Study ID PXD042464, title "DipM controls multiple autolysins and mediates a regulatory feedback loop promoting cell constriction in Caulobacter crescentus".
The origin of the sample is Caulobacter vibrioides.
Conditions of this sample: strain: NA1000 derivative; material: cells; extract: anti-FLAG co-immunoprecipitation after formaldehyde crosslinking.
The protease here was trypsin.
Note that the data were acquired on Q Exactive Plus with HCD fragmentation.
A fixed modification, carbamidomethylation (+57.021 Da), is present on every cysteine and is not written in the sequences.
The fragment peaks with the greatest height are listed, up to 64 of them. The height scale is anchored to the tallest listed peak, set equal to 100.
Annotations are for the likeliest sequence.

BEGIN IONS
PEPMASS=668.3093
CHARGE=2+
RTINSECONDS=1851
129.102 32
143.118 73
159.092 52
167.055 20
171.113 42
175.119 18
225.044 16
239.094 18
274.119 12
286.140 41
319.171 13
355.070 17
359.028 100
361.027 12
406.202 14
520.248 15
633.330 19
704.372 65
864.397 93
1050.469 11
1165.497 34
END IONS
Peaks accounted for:
175.119 y1
319.171 y3
406.202 y4
520.248 y5
633.330 y6
704.372 y7
864.397 y8
1050.469 y9
1165.497 y10
171.113 b2
286.140 b3
143.118 a2
159.092 immonium W
Top hit: AVDWCAINSGSR (confidence 99%)
Mods: only the fixed ones; Chemical formula: C55H86N18O19S; Calculated mass: 1334.6037 Da; Error: +0.2 ppm; Explained intensity: 68%; Bonds covered: 9 of 11; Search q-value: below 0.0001; Species: Caulobacter vibrioides; Neutral mass: 1334.604 Da; Stretches of unproven order: A1-V2, G10-S11